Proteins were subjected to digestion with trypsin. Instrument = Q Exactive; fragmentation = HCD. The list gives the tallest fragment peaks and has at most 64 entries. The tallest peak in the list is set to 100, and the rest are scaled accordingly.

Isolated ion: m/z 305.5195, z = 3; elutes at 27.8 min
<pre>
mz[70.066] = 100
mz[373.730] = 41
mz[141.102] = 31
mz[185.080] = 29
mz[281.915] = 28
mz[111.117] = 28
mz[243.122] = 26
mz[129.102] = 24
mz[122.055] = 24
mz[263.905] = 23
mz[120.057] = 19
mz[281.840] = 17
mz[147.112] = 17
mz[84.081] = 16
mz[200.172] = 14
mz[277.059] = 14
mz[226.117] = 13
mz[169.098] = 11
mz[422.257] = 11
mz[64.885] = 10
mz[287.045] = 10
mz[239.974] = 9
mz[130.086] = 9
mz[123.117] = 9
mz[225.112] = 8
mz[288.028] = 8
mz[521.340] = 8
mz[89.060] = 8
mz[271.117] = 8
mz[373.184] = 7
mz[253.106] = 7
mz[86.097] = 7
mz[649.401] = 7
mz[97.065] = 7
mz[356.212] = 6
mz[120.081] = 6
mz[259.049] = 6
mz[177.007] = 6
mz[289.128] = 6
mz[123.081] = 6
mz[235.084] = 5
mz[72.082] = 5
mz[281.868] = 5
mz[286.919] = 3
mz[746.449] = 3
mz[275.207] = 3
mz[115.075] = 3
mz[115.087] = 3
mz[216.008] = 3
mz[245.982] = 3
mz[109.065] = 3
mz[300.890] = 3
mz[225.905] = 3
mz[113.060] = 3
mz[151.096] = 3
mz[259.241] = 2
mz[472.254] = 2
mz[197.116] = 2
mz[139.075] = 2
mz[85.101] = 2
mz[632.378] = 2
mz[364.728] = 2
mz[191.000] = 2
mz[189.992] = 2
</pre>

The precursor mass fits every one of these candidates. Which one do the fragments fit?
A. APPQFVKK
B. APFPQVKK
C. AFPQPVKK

Answer A: APPQFVKK.

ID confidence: 0.99
Explained peaks:
70.066: imm P
72.082: imm V
84.081: imm K-NH3
120.081: imm F
129.102: y1-H2O
130.086: y1-NH3
141.102: a2
147.112: y1
169.098: b2
275.207: y2
281.840: y7^3
373.184: int. PQF
373.730: y6^2
422.257: y7^2
472.254: int. PQFV
521.340: y4
632.378: y5-NH3
649.401: y5
746.449: y6